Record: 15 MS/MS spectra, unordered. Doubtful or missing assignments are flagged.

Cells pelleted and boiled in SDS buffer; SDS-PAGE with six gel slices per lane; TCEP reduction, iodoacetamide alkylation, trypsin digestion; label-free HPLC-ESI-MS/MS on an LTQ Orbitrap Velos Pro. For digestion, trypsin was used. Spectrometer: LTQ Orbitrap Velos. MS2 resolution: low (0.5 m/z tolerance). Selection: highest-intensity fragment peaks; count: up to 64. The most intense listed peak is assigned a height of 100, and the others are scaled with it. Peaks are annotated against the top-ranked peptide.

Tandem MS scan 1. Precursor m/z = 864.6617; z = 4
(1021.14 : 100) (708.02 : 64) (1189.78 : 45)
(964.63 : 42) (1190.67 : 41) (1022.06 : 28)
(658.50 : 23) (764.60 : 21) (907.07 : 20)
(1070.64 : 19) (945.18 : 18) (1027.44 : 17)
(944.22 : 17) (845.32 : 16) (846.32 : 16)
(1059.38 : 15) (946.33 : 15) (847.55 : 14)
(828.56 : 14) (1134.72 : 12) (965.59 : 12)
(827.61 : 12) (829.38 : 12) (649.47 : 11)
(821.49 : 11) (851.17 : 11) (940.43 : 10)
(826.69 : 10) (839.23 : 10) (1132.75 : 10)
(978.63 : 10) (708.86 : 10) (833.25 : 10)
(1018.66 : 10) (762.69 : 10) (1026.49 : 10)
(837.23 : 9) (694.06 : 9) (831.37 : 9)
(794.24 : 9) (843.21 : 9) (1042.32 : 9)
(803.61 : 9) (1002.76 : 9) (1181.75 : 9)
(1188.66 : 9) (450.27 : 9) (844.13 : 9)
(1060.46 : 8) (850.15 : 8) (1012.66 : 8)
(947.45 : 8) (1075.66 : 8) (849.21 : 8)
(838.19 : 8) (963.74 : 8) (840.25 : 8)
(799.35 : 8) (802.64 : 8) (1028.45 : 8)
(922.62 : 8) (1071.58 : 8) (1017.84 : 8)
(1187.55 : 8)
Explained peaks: 450.27: y3, 649.47: y5, 708.02: b12 2+, 833.25: b7, 907.07: y15 2+, 940.43: y7, 964.63: y16 2+, 1021.14: y17 2+, 1027.44: y8, 1028.45: y8 isotope, 1059.38: b9, 1060.46: b9 isotope, 1070.64: y18 2+, 1134.72: y19 2+, 1187.55: b10, 1189.78: y20-H2O 2+
Interpretation: LM[Oxidation]NEVDDLLQQVLDC[Carbamidomethyl]QPAESLSYQQAFQR as its M+1 isotope
Certainty: 0.99
Theoretical neutral mass: 3453.6181 Da

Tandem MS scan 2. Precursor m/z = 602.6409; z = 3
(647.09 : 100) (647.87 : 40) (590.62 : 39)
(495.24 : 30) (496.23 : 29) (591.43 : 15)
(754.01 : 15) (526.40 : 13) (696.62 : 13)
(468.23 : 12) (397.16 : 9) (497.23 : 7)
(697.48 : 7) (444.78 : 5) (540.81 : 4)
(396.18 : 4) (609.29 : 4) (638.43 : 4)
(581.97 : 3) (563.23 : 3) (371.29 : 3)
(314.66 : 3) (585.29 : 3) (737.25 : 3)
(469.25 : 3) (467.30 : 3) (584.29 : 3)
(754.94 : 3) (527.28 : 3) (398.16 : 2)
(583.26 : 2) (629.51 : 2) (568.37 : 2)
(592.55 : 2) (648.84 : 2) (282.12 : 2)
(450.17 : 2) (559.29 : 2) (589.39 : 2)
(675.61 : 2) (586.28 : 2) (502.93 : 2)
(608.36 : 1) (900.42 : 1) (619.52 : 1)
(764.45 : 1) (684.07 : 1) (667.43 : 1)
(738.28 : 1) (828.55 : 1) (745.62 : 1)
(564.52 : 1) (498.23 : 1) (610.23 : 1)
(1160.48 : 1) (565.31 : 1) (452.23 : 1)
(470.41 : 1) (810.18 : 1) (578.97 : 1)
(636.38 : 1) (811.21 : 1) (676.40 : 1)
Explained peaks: 314.66: y6 2+, 371.29: y7 2+, 396.18: b4-H2O, 397.16: b4-NH3, 398.16: b4-NH3 isotope, 444.78: y8 2+, 495.24: b5-H2O, 526.40: y9 2+, 540.81: y14 3+, 590.62: y10 2+, 609.29: b6-NH3, 610.23: b6-NH3 isotope, 638.43: y11-H2O 2+, 647.09: y11 2+, 696.62: y12 2+, 754.01: y13 2+
Interpretation: EGLNVLQ[Deamidated]YFISTHGAR
Certainty: 0.75
Other contenders: EGLN[Deamidated]VLQYFISTHGAR (confidence 0.20)
The doubt is over which residue is modified.

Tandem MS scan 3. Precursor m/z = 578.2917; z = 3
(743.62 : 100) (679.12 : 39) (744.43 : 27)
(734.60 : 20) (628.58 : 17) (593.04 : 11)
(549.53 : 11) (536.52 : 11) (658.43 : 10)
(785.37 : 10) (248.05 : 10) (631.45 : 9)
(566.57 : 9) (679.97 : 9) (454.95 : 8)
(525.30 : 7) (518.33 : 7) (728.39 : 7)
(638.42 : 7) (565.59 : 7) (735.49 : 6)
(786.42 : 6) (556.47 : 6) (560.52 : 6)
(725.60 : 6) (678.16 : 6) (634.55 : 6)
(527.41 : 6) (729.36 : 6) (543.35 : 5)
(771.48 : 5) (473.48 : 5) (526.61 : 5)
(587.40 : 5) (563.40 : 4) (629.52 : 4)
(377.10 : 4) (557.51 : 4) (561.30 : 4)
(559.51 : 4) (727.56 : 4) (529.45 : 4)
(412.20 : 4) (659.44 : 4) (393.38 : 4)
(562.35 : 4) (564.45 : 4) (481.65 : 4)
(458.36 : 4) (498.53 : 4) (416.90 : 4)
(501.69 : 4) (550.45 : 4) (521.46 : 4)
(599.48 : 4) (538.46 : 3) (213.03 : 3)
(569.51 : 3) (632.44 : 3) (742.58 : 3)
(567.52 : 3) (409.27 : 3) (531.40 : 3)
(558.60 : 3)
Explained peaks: 248.05: b2, 377.10: b3, 454.95: y8 2+, 458.36: y4, 536.52: y9 2+, 549.53: y14 3+ or b5, 587.40: y5, 593.04: y10 2+, 628.58: y11 2+, 658.43: y6, 659.44: y6 isotope, 679.12: y12 2+, 734.60: y13-H2O 2+, 743.62: y13 2+, 771.48: y7
Interpretation: SC[Carbamidomethyl]Q[Deamidated]TALYHIAEALVR
Certainty: 0.98
Theoretical neutral mass: 1731.8614 Da
Precursor error: -4.7 ppm

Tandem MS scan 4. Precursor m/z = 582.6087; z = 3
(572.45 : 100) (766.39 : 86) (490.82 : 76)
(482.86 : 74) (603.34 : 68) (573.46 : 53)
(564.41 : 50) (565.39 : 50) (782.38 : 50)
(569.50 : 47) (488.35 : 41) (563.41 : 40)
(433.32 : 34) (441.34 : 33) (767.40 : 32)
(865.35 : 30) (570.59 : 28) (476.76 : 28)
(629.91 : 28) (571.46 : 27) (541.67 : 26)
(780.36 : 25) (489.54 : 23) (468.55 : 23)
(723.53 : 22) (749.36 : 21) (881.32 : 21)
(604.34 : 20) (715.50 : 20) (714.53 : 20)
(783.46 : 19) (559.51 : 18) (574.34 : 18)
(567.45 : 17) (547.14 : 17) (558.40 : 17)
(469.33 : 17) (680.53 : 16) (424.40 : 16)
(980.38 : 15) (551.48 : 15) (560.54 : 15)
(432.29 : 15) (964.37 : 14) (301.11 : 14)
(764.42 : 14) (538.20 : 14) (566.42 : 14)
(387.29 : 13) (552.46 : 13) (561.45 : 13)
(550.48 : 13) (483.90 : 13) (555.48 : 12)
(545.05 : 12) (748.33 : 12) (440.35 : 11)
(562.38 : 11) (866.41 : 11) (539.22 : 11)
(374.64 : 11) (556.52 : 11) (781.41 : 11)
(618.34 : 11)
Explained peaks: 301.11: b2, 387.29: y3, 432.29: b8-H2O 2+, 433.32: y7 2+, 441.34: b8 2+, 482.86: y13 3+, 488.35: y4, 490.82: b9 2+, 563.41: b10-H2O 2+, 572.45: b10 2+, 603.34: y5, 604.34: y5 isotope, 629.91: b11 2+, 680.53: b12 2+, 723.53: y13 2+, 749.36: y6-NH3, 766.39: y6, 767.40: y6 isotope, 881.32: b8, 980.38: b9
Interpretation: YHPH[Oxidation]GDSAVYDTIVR
Certainty: 0.25
Other contenders: YHP[Oxidation]HGDSAVYDTIVR (confidence 0.25); YH[Oxidation]PHGDSAVYDTIVR (confidence 0.20); another sequence or form (confidence 0.30)
The doubt is over which residue is modified.

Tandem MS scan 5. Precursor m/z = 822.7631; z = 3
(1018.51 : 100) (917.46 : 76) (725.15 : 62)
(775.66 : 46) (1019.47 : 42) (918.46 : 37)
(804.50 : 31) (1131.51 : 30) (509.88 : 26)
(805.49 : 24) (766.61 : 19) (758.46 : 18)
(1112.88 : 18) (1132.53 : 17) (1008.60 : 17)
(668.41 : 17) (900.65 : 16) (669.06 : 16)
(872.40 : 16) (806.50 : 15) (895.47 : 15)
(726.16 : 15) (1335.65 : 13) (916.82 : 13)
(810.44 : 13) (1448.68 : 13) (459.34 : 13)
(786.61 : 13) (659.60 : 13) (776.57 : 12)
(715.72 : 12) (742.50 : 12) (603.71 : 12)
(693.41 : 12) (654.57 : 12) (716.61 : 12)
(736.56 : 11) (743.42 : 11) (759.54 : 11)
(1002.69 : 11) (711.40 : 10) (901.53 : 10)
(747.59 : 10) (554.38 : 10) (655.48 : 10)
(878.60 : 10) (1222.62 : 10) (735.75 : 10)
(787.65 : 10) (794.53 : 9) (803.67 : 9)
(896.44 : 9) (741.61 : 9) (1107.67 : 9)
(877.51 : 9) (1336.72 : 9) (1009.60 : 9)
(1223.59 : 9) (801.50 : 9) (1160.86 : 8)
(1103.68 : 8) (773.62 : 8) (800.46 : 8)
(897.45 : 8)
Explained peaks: -
Interpretation: none found

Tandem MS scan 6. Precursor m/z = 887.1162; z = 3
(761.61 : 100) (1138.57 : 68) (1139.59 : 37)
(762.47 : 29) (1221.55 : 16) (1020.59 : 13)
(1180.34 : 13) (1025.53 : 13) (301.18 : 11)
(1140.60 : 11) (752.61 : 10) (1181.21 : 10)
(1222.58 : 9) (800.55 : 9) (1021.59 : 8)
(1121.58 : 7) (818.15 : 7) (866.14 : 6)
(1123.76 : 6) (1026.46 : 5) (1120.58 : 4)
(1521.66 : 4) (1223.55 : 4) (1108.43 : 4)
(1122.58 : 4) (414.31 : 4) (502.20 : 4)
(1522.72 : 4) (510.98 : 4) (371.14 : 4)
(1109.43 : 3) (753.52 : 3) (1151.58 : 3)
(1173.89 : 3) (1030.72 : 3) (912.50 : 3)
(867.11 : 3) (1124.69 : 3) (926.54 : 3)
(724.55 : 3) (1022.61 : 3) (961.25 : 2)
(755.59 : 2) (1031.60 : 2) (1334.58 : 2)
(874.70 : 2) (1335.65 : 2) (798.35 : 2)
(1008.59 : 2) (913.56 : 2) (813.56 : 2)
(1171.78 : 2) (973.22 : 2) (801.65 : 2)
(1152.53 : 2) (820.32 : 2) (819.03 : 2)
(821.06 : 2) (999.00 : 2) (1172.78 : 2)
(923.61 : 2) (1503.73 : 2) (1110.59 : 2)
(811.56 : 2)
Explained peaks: -
Interpretation: no reliable match

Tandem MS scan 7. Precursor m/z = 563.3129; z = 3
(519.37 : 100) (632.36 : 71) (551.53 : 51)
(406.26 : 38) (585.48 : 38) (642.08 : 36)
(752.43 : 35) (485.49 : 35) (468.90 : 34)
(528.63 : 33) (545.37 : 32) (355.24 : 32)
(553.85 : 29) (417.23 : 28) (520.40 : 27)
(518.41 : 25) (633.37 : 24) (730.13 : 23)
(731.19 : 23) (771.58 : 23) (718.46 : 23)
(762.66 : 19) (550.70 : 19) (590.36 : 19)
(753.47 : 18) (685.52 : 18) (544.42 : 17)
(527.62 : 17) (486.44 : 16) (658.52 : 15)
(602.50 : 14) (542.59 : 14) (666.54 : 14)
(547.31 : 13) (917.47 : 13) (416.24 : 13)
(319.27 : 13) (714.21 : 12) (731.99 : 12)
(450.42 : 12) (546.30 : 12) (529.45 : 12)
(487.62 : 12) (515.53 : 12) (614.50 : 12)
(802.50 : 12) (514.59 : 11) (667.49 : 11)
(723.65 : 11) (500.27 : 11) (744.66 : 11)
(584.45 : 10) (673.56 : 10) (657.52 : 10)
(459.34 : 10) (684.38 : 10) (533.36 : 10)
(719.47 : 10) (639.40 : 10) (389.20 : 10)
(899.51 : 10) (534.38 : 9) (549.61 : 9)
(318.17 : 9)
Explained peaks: 319.27: y3, 389.20: y4-NH3, 406.26: y4, 450.42: b8 2+, 468.90: y9 2+, 519.37: y5, 520.40: y5 isotope, 553.85: y11 2+, 585.48: b11 2+, 590.36: y6, 602.50: y12 2+, 639.40: b6, 642.08: b12 2+, 685.52: b13 2+, 718.46: y7, 719.47: y7 isotope, 723.65: y14 2+, 752.43: b7, 753.47: b7 isotope, 771.58: b15 2+, 899.51: b8
Interpretation: IQ[Deamidated]ELPGIFAQALSTAK
Certainty: 0.95
Theoretical neutral mass: 1686.9192 Da
Precursor error: -1.4 ppm

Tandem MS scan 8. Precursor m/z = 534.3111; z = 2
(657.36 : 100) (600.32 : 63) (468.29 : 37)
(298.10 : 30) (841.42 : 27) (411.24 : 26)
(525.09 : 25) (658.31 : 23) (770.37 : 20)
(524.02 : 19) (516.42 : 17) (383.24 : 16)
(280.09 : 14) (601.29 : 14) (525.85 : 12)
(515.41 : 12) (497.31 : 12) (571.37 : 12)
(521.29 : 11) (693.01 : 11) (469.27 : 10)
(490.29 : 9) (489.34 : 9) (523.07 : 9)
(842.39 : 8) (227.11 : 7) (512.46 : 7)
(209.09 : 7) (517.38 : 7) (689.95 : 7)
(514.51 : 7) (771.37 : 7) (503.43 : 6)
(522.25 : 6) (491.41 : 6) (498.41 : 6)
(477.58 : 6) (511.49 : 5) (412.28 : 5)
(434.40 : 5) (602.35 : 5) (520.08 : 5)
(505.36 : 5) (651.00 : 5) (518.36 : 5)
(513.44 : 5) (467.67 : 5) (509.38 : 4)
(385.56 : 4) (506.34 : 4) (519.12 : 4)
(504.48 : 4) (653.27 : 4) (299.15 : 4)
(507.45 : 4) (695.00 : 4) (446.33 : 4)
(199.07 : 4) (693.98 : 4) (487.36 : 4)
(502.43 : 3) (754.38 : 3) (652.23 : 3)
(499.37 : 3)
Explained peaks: 199.07: a2, 209.09: b2-H2O, 227.11: b2, 280.09: b3-H2O, 298.10: b3, 383.24: a4, 411.24: b4, 412.28: b4 isotope, 446.33: y4, 468.29: b5, 469.27: b5 isotope, 600.32: y6, 601.29: y6 isotope, 657.36: y7, 658.31: y7 isotope, 770.37: y8, 771.37: y8 isotope, 841.42: y9, 842.39: y9 isotope
Interpretation: [Delta:H(2)C(2)]-ISALGPGGLTR
Certainty: 0.85
Other contenders: another sequence or form (confidence 0.15)
Theoretical neutral mass: 1066.6135 Da
Precursor error: -5.5 ppm

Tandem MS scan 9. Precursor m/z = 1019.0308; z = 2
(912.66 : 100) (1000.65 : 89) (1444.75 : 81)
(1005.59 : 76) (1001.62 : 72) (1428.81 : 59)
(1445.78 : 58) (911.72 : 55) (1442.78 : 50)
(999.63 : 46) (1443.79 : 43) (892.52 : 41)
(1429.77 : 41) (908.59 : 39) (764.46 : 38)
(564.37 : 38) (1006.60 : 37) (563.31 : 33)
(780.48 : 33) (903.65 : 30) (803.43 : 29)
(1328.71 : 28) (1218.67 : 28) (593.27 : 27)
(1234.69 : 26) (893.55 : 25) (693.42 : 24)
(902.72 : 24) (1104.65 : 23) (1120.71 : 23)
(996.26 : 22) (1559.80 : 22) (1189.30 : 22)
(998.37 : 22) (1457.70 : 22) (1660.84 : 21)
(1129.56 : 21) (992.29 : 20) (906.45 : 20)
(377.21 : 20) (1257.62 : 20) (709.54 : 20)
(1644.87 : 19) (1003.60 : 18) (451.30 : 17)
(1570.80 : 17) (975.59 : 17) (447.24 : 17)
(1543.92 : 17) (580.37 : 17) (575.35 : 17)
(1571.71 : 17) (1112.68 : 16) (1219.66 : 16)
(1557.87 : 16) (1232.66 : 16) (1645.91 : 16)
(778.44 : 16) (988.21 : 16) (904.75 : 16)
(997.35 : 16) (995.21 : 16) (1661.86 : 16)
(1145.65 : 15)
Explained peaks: -
Interpretation: unidentified

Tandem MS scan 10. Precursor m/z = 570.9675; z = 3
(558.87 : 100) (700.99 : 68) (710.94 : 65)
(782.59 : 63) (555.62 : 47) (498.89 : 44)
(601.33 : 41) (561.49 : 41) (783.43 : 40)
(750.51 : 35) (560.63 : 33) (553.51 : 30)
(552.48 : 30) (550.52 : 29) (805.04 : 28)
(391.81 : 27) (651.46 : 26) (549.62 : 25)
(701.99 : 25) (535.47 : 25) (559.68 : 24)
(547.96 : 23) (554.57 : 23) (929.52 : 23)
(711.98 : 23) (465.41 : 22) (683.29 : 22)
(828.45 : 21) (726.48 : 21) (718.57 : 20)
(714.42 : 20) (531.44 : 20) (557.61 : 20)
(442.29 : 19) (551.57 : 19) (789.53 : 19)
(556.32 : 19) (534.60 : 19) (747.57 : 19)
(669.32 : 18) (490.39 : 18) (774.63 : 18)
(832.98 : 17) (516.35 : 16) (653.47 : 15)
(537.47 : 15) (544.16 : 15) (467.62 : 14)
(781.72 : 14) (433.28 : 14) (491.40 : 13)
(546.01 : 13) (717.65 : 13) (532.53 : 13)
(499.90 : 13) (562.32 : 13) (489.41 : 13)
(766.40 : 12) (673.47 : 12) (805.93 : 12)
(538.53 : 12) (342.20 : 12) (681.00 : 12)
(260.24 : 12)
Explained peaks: 260.24: y2, 342.20: b5 2+, 391.81: b6 2+, 442.29: b7 2+, 465.41: y8 2+, 555.62: b9 2+, 601.33: y5, 683.29: b5, 710.94: y12 2+, 714.42: y6, 726.48: b12 2+, 782.59: b13 2+ or b6, 828.45: y7, 929.52: y8
Interpretation: HH[Oxidation]QTYVTNLNNLIK
Certainty: 0.40
Other contenders: H[Oxidation]HQTYVTNLNNLIK (confidence 0.35); another sequence or form (confidence 0.25)
The doubt is over which residue is modified.

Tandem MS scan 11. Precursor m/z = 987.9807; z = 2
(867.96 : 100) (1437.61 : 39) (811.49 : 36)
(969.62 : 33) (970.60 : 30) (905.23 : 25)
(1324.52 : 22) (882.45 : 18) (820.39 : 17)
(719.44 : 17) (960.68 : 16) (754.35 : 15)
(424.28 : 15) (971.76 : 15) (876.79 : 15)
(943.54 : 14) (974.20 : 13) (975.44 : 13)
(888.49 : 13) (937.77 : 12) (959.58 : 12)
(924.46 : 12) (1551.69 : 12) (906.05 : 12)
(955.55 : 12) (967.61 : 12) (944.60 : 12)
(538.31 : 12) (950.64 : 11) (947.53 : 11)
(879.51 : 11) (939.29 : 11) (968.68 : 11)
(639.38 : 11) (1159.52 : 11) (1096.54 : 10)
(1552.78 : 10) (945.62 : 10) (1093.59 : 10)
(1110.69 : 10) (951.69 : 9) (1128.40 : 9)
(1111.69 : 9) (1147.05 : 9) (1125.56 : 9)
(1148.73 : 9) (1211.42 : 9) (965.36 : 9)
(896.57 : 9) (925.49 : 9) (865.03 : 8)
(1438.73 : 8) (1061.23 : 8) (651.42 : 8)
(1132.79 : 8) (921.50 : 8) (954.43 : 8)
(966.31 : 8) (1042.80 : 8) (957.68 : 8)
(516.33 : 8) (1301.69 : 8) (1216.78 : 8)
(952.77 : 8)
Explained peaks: 424.28: b5, 538.31: y5, 639.38: b7, 651.42: y6, 754.35: b8, 879.51: y8, 882.45: b9, 1093.59: y10, 1096.54: b11, 1211.42: b12, 1324.52: b13, 1437.61: b14, 1438.73: b14 isotope, 1551.69: y14
Interpretation: [Delta:H(2)C(2)]-AGVVASQDQVDDLLDSLGF
Certainty: 0.85
Other contenders: another sequence or form (confidence 0.15)
Theoretical neutral mass: 1973.9582 Da
Precursor error: -5.7 ppm

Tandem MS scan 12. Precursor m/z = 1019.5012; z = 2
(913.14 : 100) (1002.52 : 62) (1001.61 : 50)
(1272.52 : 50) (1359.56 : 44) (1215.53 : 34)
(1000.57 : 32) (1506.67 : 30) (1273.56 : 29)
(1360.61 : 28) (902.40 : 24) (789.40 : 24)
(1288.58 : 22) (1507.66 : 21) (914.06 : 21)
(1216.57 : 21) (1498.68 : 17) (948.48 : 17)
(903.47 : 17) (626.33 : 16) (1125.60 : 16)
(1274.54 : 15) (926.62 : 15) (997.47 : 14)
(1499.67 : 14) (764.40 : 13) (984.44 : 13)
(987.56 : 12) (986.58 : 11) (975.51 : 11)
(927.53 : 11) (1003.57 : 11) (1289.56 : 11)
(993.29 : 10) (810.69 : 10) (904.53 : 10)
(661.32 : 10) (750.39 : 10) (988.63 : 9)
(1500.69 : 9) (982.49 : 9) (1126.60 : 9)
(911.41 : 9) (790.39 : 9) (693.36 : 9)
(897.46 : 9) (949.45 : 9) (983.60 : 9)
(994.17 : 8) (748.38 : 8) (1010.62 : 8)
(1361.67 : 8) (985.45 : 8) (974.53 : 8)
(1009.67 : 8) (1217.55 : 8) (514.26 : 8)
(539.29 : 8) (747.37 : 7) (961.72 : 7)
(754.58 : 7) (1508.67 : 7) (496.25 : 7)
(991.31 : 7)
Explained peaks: 514.26: b5-H2O, 539.29: y4, 626.33: y5, 661.32: b6-H2O, 748.38: b7-H2O, 789.40: y6, 790.39: y6 isotope, 902.40: y7, 903.47: y7 isotope, 926.62: y16 2+, 1010.62: parent-H2O 2+, 1215.53: y10, 1216.57: y10 isotope, 1272.52: y11, 1273.56: y11 isotope, 1359.56: y12, 1360.61: y12 isotope, 1506.67: y13, 1507.66: y13 isotope
Interpretation: SVMTLFSGPTDIYSHQVR
Certainty: 0.90
Theoretical neutral mass: 2036.9990 Da
Precursor error: -5.5 ppm

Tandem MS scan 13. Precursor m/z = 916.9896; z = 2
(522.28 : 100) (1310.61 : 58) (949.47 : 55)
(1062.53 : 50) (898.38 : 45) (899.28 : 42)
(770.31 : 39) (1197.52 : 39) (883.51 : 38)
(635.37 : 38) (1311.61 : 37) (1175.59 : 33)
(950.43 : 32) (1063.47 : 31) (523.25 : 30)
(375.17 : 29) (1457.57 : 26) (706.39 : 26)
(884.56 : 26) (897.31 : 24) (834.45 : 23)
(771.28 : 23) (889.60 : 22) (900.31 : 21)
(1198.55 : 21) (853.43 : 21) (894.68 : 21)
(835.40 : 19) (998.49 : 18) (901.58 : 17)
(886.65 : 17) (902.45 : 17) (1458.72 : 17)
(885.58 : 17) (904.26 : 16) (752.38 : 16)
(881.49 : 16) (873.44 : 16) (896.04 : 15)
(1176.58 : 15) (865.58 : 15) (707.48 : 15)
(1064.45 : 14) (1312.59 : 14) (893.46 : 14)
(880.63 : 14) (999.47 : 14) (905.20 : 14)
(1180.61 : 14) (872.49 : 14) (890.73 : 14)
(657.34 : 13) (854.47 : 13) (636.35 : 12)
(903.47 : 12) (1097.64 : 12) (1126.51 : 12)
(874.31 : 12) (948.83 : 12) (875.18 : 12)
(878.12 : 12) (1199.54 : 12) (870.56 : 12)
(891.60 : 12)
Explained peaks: 375.17: y3, 522.28: y4, 523.25: y4 isotope, 635.37: y5, 636.35: y5 isotope, 657.34: b5, 706.39: y6, 707.48: y6 isotope, 752.38: b6-H2O, 770.31: b6, 771.28: b6 isotope, 834.45: y7, 883.51: b7, 884.56: b7 isotope, 949.47: y8, 950.43: y8 isotope, 998.49: b8, 999.47: b8 isotope, 1062.53: y9, 1063.47: y9 isotope, 1126.51: b9, 1175.59: y10, 1176.58: y10 isotope, 1180.61: b10-NH3, 1197.52: b10, 1198.55: b10 isotope, 1310.61: b11, 1311.61: b11 isotope
Interpretation: EWVELLLDQALFAER as its M+1 isotope
Certainty: 0.90
Theoretical neutral mass: 1830.9516 Da

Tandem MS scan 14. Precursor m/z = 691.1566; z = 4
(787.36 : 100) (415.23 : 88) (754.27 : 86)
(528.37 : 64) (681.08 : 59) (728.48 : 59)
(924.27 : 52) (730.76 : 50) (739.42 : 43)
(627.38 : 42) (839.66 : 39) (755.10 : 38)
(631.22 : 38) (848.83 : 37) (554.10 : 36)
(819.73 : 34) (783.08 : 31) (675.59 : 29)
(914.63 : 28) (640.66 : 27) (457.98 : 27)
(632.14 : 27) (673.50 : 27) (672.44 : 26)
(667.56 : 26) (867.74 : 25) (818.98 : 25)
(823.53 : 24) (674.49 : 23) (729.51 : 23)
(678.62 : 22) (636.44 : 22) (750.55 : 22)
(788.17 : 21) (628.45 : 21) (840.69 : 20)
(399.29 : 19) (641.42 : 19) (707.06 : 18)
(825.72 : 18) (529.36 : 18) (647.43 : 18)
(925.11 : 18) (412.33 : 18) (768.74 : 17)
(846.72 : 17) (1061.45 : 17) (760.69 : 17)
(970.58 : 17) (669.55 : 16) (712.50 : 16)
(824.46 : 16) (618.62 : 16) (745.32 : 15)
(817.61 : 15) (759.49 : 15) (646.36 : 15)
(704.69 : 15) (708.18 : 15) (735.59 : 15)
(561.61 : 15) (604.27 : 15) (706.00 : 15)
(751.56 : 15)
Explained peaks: 412.33: b7 2+, 415.23: y4, 457.98: y8 2+, 528.37: y5, 529.36: y5 isotope, 627.38: y6, 628.45: y6 isotope, 667.56: b6, 681.08: b12 2+, 728.48: y7, 729.51: y7 isotope, 750.55: y13 2+, 754.27: b13 2+, 818.98: b14 2+, 823.53: b7, 824.46: b7 isotope, 867.74: b15 2+, 914.63: y8, 924.27: b16 2+
Interpretation: LIDVLLRPEVLVFEPLWTVIPGNK as its M+1 isotope
Certainty: 0.99
Theoretical neutral mass: 2759.5990 Da

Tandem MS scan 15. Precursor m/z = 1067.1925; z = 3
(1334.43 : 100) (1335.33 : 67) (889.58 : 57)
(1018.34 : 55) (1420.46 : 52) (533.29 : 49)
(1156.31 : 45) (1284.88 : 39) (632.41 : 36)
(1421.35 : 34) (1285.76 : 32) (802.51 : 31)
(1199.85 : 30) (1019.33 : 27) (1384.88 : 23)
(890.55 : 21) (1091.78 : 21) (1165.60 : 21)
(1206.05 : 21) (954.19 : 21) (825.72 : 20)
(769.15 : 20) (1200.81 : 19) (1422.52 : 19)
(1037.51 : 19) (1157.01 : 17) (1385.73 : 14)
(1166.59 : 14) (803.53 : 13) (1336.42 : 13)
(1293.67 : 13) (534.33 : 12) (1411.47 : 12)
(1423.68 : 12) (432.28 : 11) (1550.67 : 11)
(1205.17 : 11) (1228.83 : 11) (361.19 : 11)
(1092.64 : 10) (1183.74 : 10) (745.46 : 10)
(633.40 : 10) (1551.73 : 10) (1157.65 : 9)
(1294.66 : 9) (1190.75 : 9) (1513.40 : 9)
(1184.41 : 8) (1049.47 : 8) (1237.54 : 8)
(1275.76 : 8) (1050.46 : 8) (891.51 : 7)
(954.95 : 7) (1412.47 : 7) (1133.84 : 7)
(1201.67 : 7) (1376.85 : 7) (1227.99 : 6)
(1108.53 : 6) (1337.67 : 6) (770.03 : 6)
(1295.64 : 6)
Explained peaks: 361.19: y3, 432.28: y4, 533.29: y5, 534.33: y5 isotope, 632.41: y6, 633.40: y6 isotope, 745.46: y7, 769.15: b14 2+, 802.51: y8, 803.53: y8 isotope, 825.72: b15 2+, 889.58: y9 or b16 2+, 954.19: b17 2+, 1018.34: b18 2+ or y10, 1037.51: b9, 1091.78: b19 2+, 1108.53: b10, 1156.31: b20 2+, 1165.60: y11, 1166.59: y11 isotope, 1190.75: b21-H2O 2+, 1199.85: b21 2+, 1227.99: b22 2+, 1237.54: b11, 1284.88: b23 2+, 1293.67: y12, 1294.66: y12 isotope, 1334.43: b24 2+, 1337.67: y25-H2O 2+, 1384.88: b25 2+, 1411.47: b26-H2O 2+, 1420.46: b26 2+, 1513.40: b28 2+, 1550.67: y14, 1551.73: y14 isotope
Interpretation: KHEIISEAEAEVAEIQEQFQ[Deamidated]SGLVTAGER
Certainty: 0.90
Other contenders: KHEIISEAEAEVAEIQEQ[Deamidated]FQSGLVTAGER (confidence 0.05)
The doubt is over which residue is modified.
Theoretical neutral mass: 3198.5681 Da
Precursor error: -3.9 ppm